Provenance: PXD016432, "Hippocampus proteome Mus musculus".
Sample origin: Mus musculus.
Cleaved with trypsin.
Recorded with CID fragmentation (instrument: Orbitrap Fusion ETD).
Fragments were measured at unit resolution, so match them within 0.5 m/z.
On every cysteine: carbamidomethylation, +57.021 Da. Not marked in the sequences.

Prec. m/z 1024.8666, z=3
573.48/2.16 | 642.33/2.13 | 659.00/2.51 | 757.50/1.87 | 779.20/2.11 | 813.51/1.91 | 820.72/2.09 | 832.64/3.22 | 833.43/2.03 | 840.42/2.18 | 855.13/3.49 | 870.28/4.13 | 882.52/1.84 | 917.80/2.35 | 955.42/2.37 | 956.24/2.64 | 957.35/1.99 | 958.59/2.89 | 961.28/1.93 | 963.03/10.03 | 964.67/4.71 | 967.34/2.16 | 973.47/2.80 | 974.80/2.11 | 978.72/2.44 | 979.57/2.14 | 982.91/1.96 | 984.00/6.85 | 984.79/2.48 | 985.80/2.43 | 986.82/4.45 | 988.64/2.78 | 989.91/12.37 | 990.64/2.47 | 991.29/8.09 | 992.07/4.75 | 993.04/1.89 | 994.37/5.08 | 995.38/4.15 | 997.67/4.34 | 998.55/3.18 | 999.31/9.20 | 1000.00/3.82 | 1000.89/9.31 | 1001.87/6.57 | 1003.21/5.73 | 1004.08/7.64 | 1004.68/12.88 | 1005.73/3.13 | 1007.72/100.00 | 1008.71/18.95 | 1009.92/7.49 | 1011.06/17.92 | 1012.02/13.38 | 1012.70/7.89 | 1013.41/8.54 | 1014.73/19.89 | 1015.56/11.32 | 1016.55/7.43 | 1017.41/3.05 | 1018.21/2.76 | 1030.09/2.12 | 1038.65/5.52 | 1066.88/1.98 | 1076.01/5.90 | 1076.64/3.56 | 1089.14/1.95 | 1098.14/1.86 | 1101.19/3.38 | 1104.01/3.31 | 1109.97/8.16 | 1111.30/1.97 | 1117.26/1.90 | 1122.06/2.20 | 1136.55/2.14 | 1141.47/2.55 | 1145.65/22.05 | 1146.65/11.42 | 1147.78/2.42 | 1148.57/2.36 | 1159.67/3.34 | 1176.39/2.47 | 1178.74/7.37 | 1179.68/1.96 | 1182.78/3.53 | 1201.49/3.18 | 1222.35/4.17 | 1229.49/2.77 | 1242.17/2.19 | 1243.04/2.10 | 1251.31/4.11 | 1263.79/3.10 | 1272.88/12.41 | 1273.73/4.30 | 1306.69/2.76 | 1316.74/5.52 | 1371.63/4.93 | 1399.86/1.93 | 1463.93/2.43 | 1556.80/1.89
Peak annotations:
- y(10)+, 1145.65
- y(11)+ +K[Carbamyl], 1316.74
- b(8)+, 840.42
- b(10)+ +DG, 1012.70
- b(11)+ +F, 1159.67
- b(16)+, 1556.80
- b(20)++, 1013.41
- y(24)++ or b(12)+, 1272.88
- y(10)+ M+1, 1146.65
Likeliest peptide: ELASQPDVDGFLVGGASLK[Carbamyl]PEFVDIINAK
Chance of being right: 40%
Neutral mass: 3071.578 Da